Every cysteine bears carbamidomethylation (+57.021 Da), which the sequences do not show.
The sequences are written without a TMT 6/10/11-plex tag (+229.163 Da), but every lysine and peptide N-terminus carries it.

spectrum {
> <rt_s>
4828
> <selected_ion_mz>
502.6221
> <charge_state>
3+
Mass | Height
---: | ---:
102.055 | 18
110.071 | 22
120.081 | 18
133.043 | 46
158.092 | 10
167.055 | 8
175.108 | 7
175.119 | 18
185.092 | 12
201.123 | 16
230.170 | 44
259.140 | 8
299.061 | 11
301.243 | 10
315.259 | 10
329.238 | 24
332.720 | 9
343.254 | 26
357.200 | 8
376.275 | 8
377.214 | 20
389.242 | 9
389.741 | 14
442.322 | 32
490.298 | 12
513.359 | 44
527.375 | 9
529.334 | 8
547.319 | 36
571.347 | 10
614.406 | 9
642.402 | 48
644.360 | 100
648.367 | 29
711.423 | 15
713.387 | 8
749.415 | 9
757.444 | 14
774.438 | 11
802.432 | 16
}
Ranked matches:
* LWDLTTGLTTR - 0.99
Modified residues: only the fixed ones
Theoretical neutral mass: 1504.8452 Da
Precursor mass error: -0.5 ppm
Bond coverage: 9 of 10
Residues the ladder does not order: none
Peak assignments: b3 644.360; whole tag 230.170; y5 547.319; y6 648.367; b1 343.254; y3 377.214; y1 175.119; b4 757.444; y4 490.298; a1 315.259; y1-NH3 158.092; y7 749.415; b2 529.334; y2-NH3 259.140

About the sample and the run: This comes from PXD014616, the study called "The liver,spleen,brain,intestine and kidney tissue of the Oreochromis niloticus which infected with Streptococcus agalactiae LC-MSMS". Sample from Oreochromis niloticus niloticus. Sample conditions: fraction: 10. The protein sample was treated with trypsin for digestion. Instrument = Q Exactive; fragmentation = HCD.